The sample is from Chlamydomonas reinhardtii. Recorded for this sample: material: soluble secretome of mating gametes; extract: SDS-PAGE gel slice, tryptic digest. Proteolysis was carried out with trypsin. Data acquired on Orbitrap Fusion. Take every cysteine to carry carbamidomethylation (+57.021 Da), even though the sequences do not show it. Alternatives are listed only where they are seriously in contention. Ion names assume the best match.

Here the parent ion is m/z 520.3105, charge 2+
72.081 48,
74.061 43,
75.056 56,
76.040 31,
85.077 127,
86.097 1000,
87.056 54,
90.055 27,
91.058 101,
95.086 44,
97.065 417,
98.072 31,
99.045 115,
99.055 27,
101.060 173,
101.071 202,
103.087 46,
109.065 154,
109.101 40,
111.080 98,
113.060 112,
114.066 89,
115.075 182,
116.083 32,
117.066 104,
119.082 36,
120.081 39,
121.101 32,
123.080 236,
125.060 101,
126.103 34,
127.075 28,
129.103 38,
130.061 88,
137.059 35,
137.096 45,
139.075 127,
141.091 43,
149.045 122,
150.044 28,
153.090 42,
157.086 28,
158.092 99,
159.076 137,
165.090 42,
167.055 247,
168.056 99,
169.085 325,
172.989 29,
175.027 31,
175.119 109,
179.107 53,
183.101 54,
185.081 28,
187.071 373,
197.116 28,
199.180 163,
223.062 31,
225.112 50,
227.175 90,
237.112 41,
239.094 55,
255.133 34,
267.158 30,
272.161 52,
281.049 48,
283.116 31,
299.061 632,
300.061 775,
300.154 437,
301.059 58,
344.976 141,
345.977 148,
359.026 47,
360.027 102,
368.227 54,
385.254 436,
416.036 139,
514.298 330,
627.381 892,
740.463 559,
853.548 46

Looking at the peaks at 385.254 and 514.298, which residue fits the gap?
gap=129.044; residue=glutamate (E); residue mass=129.043

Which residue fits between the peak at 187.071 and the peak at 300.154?
The step is 113.083; leucine or isoleucine (L/I) has residue mass 113.084 and matches it.

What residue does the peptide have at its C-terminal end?
R = arginine.

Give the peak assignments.
  175.119 y1
  385.254 y3
  514.298 y4
  627.381 y5
  740.463 y6
  853.548 y7
  187.071 b2
  300.154 b3
  158.092 y1-NH3
  368.227 y3-NH3
  159.076 a2
  272.161 a3
  86.097 imm(L/I)

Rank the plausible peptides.
  DALLLEPLR (almost certain)

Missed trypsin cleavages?
Zero.